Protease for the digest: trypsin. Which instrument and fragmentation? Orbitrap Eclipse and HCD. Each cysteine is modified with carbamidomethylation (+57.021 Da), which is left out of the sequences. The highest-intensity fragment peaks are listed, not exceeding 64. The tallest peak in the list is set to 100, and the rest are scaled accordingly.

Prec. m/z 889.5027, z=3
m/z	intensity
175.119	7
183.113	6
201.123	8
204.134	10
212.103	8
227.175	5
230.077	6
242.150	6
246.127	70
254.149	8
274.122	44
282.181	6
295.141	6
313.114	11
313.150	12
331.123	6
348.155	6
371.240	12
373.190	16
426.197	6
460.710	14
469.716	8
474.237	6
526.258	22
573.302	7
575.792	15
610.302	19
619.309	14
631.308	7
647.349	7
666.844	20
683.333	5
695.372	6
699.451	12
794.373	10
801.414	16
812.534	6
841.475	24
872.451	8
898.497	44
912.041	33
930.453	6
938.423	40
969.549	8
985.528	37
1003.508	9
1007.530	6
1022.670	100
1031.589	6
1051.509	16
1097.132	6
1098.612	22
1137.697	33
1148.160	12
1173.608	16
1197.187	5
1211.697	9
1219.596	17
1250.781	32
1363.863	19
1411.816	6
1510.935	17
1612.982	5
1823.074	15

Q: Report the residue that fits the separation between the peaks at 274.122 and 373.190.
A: It works out to 99.068, which fits valine (V) (residue mass 99.068).

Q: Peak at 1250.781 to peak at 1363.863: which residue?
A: With a residue mass of 113.084, leucine or isoleucine (L/I) matches the gap of 113.082.

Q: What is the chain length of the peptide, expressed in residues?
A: The peptide is 24 residues long.

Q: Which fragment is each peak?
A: 175.119 y1, 183.113 int(VT-H2O), 201.123 int(VT), 212.103 int(PN), 227.175 int(LL), 246.127 a2, 274.122 b2, 295.141 int(PNT-H2O), 313.150 int(PNT), 371.240 y3, 373.190 b3, 474.237 b4, 573.302 int(PNTFL), 699.451 y6, 812.534 y7, 912.041 y16^2, 969.549 y17^2, 1022.670 y9, 1097.132 y20^2, 1137.697 y10, 1197.187 y22^2, 1250.781 y11, 1363.863 y12, 1510.935 y13, 1823.074 y16

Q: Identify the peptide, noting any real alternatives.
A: CIVTALADPNTFLLDPLLSLKPVR
Estimated probability: 99%
Other contenders: none

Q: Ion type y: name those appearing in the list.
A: y1, y3, y6, y7, y9, y10, y11, y12, y13, y16, y17, y20 and y22.

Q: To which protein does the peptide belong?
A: Eukaryotic translation initiation factor 3 subunit M (eIF3m, Q7JVI3), residues 208 to 231.

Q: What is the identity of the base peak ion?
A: The ion at m/z 1022.670 is y9, corresponding to the last 9 residues (PLLSLKPVR), charge 1+.